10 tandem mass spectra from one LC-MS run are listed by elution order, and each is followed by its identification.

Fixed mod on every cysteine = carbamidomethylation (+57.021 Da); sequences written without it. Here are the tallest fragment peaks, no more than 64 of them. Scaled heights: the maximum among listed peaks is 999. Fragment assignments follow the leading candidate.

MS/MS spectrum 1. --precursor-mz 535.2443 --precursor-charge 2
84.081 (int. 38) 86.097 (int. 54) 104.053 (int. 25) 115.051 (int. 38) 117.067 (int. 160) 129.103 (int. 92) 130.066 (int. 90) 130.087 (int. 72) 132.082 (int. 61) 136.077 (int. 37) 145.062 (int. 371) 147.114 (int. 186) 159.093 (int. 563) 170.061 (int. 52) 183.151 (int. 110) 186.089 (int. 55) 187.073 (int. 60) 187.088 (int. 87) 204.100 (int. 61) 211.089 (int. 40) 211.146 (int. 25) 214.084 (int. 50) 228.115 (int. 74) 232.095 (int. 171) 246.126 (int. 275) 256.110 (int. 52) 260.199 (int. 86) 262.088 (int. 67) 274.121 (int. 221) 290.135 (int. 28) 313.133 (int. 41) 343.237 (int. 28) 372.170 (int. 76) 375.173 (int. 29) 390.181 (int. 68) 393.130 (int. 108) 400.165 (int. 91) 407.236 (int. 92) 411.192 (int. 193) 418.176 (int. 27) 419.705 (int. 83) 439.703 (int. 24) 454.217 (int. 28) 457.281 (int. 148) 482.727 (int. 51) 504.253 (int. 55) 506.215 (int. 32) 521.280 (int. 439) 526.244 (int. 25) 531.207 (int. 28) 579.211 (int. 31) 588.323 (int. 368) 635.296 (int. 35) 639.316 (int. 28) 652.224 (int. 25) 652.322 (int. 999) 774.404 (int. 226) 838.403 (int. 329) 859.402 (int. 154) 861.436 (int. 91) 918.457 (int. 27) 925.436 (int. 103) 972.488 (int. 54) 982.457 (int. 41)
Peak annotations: y1 +K (147.114); y2 +I (260.199); y3 +M[+15.9949] (407.236); y4 +N (521.280); y5 +M (652.322); y6 +W (838.403); y6++ (419.705); y7 +S (925.436); y8 +G (982.457); b2 +SG (145.062); b3 +S (232.095); b4 +W (418.176); y1-H2O (129.103); y1-NH3 (130.087); y3-CH4SO (343.237); y4-CH4SO (457.281); y4-NH3 (504.253); y5-CH4SO (588.323); y5-NH3 (635.296); y6-CH4SO (774.404); y6-NH3++ (411.192); y7-CH4SO (861.436); y7-H2O++ (454.217); y8-CH4SO (918.457); y8-H2O++ (482.727); b3-H2O (214.084); b4-H2O (400.165); b5-H2O (531.207); a2 (117.067); a3 (204.100); a4 (390.181); parent-H2O++ (526.244); internal SW-CO (246.126); internal SW-H2O (256.110); internal NM[+15.9949] (262.088); internal SW (274.121); internal NM[+15.9949]I (375.173); internal MNM[+15.9949] (393.130); internal MNM[+15.9949]I (506.215); internal WMNM[+15.9949] (579.211); immonium K-NH3 (84.081); immonium L/I (86.097); immonium M (104.053); immonium W (159.093)
Putative peptide: SGSWMNM[+15.9949]IK
Probability: 99%
Mods: oxidation on M7
Formula: C45H72N12O14S2
Calculated mass: 1068.4732 Da
Precursor mass error: +0.8 ppm
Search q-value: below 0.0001

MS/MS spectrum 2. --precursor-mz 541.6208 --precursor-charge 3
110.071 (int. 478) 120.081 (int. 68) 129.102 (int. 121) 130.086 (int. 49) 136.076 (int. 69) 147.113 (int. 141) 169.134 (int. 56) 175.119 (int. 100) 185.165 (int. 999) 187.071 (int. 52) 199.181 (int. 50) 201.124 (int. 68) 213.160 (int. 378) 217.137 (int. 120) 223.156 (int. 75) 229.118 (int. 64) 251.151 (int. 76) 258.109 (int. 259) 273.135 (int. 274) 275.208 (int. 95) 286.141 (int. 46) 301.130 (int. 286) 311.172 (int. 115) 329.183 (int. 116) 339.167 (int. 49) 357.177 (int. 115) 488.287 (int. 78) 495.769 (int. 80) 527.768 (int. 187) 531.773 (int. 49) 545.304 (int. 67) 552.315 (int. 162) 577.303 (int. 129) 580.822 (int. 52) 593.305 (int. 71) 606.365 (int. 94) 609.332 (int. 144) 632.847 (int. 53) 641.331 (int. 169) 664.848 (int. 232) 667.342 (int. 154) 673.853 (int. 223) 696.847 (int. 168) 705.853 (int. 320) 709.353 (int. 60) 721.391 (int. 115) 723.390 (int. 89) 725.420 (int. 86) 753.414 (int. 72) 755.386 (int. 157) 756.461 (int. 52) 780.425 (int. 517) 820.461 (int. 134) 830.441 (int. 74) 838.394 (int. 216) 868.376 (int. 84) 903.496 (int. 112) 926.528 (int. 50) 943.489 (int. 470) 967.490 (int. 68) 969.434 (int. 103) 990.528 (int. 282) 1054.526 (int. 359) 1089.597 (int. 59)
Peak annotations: y1 +K (147.113); y2 +K (275.208); y5 +M[+15.9949]AL (606.365); y6 +D (721.391); y7 +V (820.461); y8 +M[+15.9949] (967.490); y9 +S (1054.526); y9++ (527.768); y10++ +V (577.303); y12++ +GA (641.331); y13++ +E (705.853); y14++ +V (755.386); b2 +IV (213.160); y1-H2O (129.102); y1-NH3 (130.086); y7-CH4SO (756.461); y8-CH4SO (903.496); y9-CH4SO (990.528); y9-CH4SO++ (495.769); y10-CH4SO (1089.597); y10-CH4SO++ (545.304); y12-CH4SO++ (609.332); y13-CH4SO++ (673.853); y13-H2O++ (696.847); y14-CH4SO++ (723.390); a2 (185.165); internal EGA (258.109); internal VEG (286.141); internal VEGA (357.177)
Putative peptide: IVEGAVSM[+15.9949]VDM[+15.9949]ALKK
Probability: 99%
Mods: oxidation on M8 and oxidation on M11
Formula: C69H123N17O23S2
Calculated mass: 1621.8419 Da
Precursor mass error: -0.8 ppm
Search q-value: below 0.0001

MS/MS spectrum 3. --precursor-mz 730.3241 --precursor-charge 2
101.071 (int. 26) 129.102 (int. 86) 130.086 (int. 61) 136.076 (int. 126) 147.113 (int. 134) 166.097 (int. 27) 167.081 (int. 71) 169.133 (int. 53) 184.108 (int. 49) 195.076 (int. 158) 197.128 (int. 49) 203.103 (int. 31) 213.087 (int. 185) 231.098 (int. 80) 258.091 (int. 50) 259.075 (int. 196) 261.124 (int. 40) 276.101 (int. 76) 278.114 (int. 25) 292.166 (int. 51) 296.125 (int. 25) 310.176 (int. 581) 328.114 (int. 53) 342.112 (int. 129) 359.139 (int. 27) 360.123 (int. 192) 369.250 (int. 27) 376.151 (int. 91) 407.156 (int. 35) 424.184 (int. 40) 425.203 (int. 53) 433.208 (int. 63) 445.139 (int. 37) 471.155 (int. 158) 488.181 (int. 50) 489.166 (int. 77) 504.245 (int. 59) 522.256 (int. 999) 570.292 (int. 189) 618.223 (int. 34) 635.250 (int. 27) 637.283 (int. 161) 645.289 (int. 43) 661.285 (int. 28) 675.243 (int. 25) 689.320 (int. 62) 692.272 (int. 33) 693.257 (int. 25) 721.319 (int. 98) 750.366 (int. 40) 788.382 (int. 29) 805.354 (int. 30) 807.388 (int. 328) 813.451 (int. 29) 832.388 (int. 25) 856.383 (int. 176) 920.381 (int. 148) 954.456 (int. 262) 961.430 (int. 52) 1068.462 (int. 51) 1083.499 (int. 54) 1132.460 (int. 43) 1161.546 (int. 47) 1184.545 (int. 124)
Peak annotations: y1 +K (147.113); y2 +Y (310.176); y3 +D (425.203); y4 +P (522.256); y5 +D (637.283); y6 +I (750.366); y7 +G (807.388); y8 +F (954.456); y9 +E (1083.499); y10 +T (1184.545); b2 +QM[+15.9949] (276.101); y1-H2O (129.102); y1-NH3 (130.086); y2-H2O (292.166); y4-H2O (504.245); b2-H2O (258.091); b2-NH3 (259.075); b3-H2O (359.139); b3-NH3 (360.123); b4-H2O (488.181); b4-NH3 (489.166); b5-H2O (635.250); b6-H2O (692.272); b6-NH3 (693.257); b7-H2O (805.354); b8-H2O (920.381); b10-H2O (1132.460); a1 (101.071); parent-H2O++ (721.319); internal TE-CO (203.103); internal DP (213.087); internal TE (231.098); internal DPD (328.114); internal PDY (376.151); internal FGID (433.208); immonium Y (136.076)
Putative peptide: QM[+15.9949]TEFGIDPDYK
Probability: 99%
Mods: oxidation on M2
Formula: C64H94N14O23S
Calculated mass: 1458.6337 Da
Precursor mass error: -0.0 ppm
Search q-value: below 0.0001

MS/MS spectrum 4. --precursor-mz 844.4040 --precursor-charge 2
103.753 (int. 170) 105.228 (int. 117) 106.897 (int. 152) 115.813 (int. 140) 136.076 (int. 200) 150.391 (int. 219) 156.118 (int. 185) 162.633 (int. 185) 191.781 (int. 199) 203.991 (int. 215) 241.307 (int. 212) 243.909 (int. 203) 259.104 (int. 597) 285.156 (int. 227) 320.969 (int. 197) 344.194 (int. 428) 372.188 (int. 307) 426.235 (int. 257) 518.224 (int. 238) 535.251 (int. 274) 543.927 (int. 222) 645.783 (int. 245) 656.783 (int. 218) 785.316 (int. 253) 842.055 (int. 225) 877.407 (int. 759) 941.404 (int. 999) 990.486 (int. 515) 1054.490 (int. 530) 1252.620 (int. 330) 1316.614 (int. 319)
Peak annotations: y8 (941.404); y9 +L (1054.490); y11 +YV (1316.614); b3 +SGN (259.104); b4 +I (372.188); b5 +Y (535.251); y3-H2O (344.194); y8-CH4SO (877.407); y9-CH4SO (990.486); y11-CH4SO (1252.620); b5-NH3 (518.224); internal GNI (285.156); immonium Y (136.076)
Putative peptide: SGNIYVLPDYM[+15.9949]GNTK
Probability: 90%
Mods: oxidation on M11
Formula: C74H114N18O25S
Calculated mass: 1686.7923 Da
Precursor mass error: +0.7 ppm
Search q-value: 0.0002

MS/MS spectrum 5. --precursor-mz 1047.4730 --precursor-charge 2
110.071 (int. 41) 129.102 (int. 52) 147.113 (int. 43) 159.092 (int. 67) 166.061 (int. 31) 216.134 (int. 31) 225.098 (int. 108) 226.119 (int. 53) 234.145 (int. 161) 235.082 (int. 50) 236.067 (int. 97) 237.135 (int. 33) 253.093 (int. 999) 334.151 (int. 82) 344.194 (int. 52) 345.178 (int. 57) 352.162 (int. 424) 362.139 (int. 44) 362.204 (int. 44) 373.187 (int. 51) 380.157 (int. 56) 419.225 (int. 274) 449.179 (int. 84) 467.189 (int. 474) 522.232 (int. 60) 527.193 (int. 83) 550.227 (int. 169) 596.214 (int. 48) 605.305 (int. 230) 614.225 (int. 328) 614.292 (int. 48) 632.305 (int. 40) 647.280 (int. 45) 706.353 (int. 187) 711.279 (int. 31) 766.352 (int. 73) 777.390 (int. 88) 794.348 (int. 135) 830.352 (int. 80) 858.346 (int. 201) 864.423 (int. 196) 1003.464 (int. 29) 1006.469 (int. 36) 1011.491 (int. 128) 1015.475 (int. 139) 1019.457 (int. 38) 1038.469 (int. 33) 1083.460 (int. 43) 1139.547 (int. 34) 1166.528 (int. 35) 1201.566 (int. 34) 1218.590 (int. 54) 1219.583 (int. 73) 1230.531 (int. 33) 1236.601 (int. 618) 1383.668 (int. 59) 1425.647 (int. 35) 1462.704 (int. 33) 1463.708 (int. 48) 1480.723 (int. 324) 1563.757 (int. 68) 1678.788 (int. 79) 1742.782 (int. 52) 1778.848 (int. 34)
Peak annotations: y1 +K (147.113); y2 +S (234.145); y3 +Q (362.204); y4 +G (419.225); y5 +W (605.305); y6 +T (706.353); y7 +A (777.390); y8 +S (864.423); y9 +F (1011.491); y10 +Q (1139.547); y11 +P (1236.601); y12 +F (1383.668); y13 +P (1480.723); y15 +DM[+15.9949] (1742.782); b2 +DH (253.093); b3 +V (352.162); b4 +D (467.189); b5 +M[+15.9949] (614.225); b6 +P (711.279); b7 +F (858.346); b9 +PQ (1083.460); b10 +F (1230.531); y1-H2O (129.102); y2-H2O (216.134); y3-H2O (344.194); y3-NH3 (345.178); y11-H2O (1218.590); y11-NH3 (1219.583); y13-H2O (1462.704); y13-NH3 (1463.708); y14-CH4SO (1563.757); y15-CH4SO (1678.788); b2-H2O (235.082); b3-H2O (334.151); b4-H2O (449.179); b5-CH4SO (550.227); b5-H2O (596.214); b6-CH4SO (647.280); b7-CH4SO (794.348); b9-CH4SO (1019.457); b10-CH4SO (1166.528); b13-CH4SO (1425.647); a2 (225.098); a7 (830.352); parent-CH4SO++ (1015.475); parent-H2O++ (1038.469); internal PQ (226.119); internal HV (237.135); internal VDM[+15.9949] (362.139); internal FPQ (373.187); internal PQFSAT (632.305); immonium H (110.071); immonium W (159.092)
Putative peptide: DHVDM[+15.9949]PFPQFSATWGQSK
Probability: 99%
Mods: oxidation on M5
Formula: C94H132N24O29S
Calculated mass: 2092.9313 Da
Precursor mass error: +0.1 ppm
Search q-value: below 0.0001

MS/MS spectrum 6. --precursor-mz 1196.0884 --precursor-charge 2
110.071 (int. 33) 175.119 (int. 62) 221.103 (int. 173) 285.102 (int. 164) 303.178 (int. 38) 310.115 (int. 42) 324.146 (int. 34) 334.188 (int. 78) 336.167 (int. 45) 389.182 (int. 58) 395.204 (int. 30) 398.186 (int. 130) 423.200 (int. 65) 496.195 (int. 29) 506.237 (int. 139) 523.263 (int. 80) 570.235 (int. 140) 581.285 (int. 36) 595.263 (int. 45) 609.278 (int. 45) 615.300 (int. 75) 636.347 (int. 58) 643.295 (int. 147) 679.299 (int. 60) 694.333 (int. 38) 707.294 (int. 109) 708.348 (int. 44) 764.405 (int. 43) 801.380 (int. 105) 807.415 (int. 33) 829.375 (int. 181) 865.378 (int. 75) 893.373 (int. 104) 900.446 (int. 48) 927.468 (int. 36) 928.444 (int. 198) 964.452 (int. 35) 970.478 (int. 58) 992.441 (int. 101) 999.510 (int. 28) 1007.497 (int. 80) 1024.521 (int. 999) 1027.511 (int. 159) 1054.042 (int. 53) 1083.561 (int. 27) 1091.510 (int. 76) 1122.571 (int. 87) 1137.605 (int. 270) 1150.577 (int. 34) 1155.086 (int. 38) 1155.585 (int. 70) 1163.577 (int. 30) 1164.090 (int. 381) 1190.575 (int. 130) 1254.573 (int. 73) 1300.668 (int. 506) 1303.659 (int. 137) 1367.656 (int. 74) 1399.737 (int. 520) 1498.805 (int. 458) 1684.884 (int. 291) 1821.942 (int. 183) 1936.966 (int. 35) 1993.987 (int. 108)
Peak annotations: y1 +R (175.119); y3 +GA (303.178); y5 +GY (523.263); y6 +L (636.347); y7 +Q (764.405); y8 +Y (927.468); y9 +P (1024.521); y10 +I (1137.605); y11 +Y (1300.668); y12 +V (1399.737); y13 +V (1498.805); y14 +W (1684.884); y15 +H (1821.942); y16 +D (1936.966); y17 +G (1993.987); y18++ +I (1054.042); y19++ +H (1122.571); b2 +M[+15.9949]H (285.102); b3 +I (398.186); b5 +GD (570.235); b6 +H (707.294); b7 +W (893.373); b8 +V (992.441); b9 +V (1091.510); b10 +Y (1254.573); b11 +I (1367.656); y5-NH3 (506.237); y9-NH3 (1007.497); b2-CH4SO (221.103); b3-CH4SO (334.188); b6-CH4SO (643.295); b7-CH4SO (829.375); b8-CH4SO (928.444); b9-CH4SO (1027.511); b10-CH4SO (1190.575); b11-CH4SO (1303.659); a6 (679.299); a7 (865.378); a8 (964.452); parent-CH4SO++ (1164.090); internal GDH (310.115); internal HW (324.146); internal PYQ (389.182); internal HIGD (423.200); internal GDHW (496.195); immonium H (110.071)
Putative peptide: M[+15.9949]HIGDHWVVYIPYQLGYGAR
Probability: 99%
Mods: oxidation on M1
Formula: C112H159N29O28S
Calculated mass: 2390.1630 Da
Precursor mass error: -0.3 ppm
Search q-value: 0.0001

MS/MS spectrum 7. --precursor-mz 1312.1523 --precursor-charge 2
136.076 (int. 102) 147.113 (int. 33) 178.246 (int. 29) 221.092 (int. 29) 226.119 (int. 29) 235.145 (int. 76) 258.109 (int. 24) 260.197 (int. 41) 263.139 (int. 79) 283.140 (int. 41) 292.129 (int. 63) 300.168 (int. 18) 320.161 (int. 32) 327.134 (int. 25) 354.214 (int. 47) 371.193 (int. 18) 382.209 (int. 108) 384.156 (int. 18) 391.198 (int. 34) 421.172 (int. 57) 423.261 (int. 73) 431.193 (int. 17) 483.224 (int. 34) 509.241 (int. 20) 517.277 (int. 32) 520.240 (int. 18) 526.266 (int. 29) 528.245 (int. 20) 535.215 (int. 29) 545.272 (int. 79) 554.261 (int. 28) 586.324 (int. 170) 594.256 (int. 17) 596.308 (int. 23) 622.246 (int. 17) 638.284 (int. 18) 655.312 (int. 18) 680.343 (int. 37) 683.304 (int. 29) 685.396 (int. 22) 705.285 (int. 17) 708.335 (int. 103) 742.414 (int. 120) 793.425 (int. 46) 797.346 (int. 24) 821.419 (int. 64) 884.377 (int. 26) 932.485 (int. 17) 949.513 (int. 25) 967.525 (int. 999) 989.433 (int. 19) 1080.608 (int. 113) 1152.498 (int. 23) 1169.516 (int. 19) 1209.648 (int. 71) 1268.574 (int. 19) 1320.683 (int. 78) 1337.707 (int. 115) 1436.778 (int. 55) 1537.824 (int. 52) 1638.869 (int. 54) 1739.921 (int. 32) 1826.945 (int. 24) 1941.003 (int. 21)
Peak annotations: y1 +K (147.113); y2 +L (260.197); y3 +Y (423.261); y4 +Y (586.324); y5 +V (685.396); y6 +G (742.414); y8 +PQ (967.525); y9 +I (1080.608); y10 +E (1209.648); y11 +Q (1337.707); y12 +V (1436.778); y13 +T (1537.824); y14 +T (1638.869); y15 +T (1739.921); y16 +S (1826.945); y17 +N (1941.003); b2 +YV (263.139); b4 +YG (483.224); b5 +A (554.261); b6 +E (683.304); b7 +N (797.346); b8 +S (884.377); y11-NH3 (1320.683); b11-H2O (1169.516); b12-H2O (1268.574); a2 (235.145); a5 (526.266); a6 (655.312); internal YG (221.092); internal PQ (226.119); internal QE (258.109); internal PQG (283.140); internal YGA (292.129); internal VYG (320.161); internal YY (327.134); internal QEI (371.193); internal PQGV (382.209); internal VYGA (391.198); internal YGAE (421.172); internal PQGVY (545.272); internal PQGVYY (708.335); immonium Y (136.076)
Putative peptide: YVYGAENSTTTVQEIPQGVYYLK
Probability: 99%
Mods: none
Formula: C120H179N27O39
Calculated mass: 2622.2853 Da
Precursor mass error: +1.8 ppm
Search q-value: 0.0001
Species: Prevotella intermedia

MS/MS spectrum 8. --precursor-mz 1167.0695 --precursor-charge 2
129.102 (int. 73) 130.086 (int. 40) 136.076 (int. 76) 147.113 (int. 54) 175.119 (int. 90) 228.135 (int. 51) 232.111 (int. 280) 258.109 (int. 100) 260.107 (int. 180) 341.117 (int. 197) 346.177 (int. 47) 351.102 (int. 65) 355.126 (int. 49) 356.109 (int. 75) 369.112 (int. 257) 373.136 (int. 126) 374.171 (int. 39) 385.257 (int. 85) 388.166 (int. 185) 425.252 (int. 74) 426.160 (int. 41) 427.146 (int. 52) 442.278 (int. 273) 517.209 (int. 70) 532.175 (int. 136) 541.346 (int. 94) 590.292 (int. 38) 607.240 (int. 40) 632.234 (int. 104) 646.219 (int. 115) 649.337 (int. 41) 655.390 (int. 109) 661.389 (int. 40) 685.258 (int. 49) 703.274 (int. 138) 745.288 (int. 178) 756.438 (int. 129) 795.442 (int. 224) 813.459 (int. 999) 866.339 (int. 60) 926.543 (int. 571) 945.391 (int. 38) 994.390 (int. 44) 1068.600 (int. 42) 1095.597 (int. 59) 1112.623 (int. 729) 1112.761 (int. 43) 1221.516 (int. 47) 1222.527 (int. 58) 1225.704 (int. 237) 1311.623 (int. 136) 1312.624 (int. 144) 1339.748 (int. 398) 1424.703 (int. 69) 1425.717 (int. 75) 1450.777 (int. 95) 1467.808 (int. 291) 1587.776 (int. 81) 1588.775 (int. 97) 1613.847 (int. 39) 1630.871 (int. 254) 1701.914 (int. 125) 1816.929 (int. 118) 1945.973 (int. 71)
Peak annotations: y1 +R (175.119); y3 +PL (385.257); y4 +G (442.278); y5 +V (541.346); y6 +N (655.390); y7 +T (756.438); y8 +G (813.459); y9 +I (926.543); y10 +W (1112.623); y11 +L (1225.704); y12 +N (1339.748); y13 +Q (1467.808); y14 +Y (1630.871); y15 +A (1701.914); y16 +D (1816.929); y17 +E (1945.973); b2 +CV (260.107); b3 +Q (388.166); b4 +E (517.209); b5 +D (632.234); b6 +A (703.274); b7 +Y (866.339); b8 +Q (994.390); b10 +NL (1221.516); y4-NH3 (425.252); y8-H2O (795.442); y10-NH3 (1095.597); y13-NH3 (1450.777); y14-NH3 (1613.847); b6-H2O (685.258); a2 (232.111); internal VQ (228.135); internal QE (258.109); internal QED-H2O (355.126); internal QED (373.136); immonium Y (136.076); b10 isotope (1222.527)
Putative peptide: CVQEDAYQNLWIGTNVGPLR
Probability: 99%
Mods: only the fixed ones
Formula: C102H157N29O32S
Calculated mass: 2332.1270 Da
Precursor mass error: -1.1 ppm
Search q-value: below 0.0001

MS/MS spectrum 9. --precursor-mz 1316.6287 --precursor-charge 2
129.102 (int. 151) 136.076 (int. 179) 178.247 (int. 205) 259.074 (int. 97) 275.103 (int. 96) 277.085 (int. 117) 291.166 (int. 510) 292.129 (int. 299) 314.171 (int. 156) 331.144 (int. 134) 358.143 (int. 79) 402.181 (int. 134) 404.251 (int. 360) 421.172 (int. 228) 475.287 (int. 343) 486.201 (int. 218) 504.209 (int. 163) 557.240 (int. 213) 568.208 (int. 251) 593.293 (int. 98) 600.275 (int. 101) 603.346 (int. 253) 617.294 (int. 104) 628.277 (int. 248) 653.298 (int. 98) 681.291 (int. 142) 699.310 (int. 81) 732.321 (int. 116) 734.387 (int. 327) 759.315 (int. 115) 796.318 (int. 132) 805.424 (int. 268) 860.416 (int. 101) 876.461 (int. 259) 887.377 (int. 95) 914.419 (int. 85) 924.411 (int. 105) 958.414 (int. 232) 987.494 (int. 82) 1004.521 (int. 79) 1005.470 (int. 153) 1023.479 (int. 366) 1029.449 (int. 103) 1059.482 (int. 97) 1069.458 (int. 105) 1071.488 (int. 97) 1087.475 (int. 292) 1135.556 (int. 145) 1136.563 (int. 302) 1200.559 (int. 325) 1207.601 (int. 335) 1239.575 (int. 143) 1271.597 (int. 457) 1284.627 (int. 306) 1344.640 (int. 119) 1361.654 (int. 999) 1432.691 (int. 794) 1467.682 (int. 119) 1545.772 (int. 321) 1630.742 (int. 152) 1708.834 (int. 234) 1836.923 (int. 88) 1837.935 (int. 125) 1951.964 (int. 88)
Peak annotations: y3 +GSK (291.166); y4 +I (404.251); y5 +A (475.287); y6 +Q (603.346); y7 +M (734.387); y8 +A (805.424); y9 +A (876.461); y10 +Q (1004.521); y11 +M (1135.556); y13 +PE (1361.654); y14 +A (1432.691); y15 +I (1545.772); y16 +Y (1708.834); y17 +K (1836.923); y18 +D (1951.964); b2 +YQ (292.129); b3 +E (421.172); b4 +M[+15.9949] (568.208); b5 +I (681.291); b6 +D (796.318); b7 +K (924.411); b8 +Y (1087.475); b9 +I (1200.559); b10 +A (1271.597); b15++ (914.419); y1-H2O (129.102); y10-NH3 (987.494); y13-NH3 (1344.640); b2-NH3 (275.103); b4-CH4SO (504.209); b5-CH4SO (617.294); b6-CH4SO (732.321); b7-CH4SO (860.416); b8-CH4SO (1023.479); b8-H2O (1069.458); b9-CH4SO (1136.563); b10-CH4SO (1207.601); a5 (653.298); a8 (1059.482); parent-CH4SO++ (1284.627); internal EM[+15.9949]-H2O (259.074); internal EM[+15.9949] (277.085); internal MQA (331.144); internal PEM (358.143); internal MQAA (402.181); internal PEMQ (486.201); internal PEMQA (557.240); internal PEMQAA (628.277); immonium Y (136.076); y17 isotope (1837.935)
Putative peptide: YQEM[+15.9949]IDKYIAPEMQAAMQAIGSK
Probability: 99%
Mods: oxidation on M4
Formula: C114H182N28O37S3
Calculated mass: 2631.2383 Da
Precursor mass error: +1.7 ppm
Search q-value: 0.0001

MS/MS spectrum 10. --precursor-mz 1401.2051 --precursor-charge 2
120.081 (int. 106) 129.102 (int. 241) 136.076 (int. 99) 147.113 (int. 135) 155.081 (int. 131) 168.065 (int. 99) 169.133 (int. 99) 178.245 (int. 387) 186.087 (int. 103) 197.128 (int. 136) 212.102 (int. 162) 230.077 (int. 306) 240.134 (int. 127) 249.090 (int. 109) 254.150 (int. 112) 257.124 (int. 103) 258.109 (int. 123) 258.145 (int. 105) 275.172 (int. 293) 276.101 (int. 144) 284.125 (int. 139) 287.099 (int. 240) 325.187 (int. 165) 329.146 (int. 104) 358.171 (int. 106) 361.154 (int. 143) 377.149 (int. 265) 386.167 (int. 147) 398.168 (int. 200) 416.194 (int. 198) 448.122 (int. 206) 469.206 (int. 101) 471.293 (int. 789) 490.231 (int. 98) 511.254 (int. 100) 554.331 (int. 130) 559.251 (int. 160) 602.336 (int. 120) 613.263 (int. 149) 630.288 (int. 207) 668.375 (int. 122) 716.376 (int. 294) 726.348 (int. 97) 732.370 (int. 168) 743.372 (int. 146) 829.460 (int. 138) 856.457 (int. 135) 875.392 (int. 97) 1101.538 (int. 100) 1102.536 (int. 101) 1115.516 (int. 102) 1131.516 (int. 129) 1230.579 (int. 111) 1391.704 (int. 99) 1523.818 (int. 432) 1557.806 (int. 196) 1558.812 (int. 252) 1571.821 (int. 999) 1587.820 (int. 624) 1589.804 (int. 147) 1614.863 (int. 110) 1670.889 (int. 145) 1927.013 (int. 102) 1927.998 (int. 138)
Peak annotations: y1 +K (147.113); y3 +GA (275.172); y5 +PV (471.293); y6 +M (602.336); y7 +N (716.376); y8 +L (829.460); y15 (1557.806); b2 +ND (230.077); b3 +G (287.099); y1-H2O (129.102); y3-NH3 (258.145); internal VPG (254.150); internal GQA (257.124); internal AVPG (325.187); internal TM[+15.9949]Q (377.149); internal PGFN (416.194); internal ITM[+15.9949]Q (490.231); immonium F (120.081); y15 isotope (1558.812)
Putative peptide: NDGITM[+15.9949]QIGQAVPGFNEALLNMPVGAK
Probability: 90%
Mods: oxidation on M6
Formula: C121H197N33O39S2
Calculated mass: 2800.3888 Da
Precursor mass error: +2.4 ppm
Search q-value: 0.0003
Species: Prevotella intermedia

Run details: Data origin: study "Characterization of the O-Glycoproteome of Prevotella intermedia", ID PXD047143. The sample comes from Prevotella intermedia ATCC 25611 = DSM 20706. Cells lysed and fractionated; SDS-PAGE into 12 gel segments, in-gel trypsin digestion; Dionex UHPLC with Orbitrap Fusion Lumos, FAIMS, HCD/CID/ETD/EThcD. Sample conditions: strain: ATCC 25611. The digest was prepared with trypsin. Acquisition was done on Orbitrap Fusion Lumos.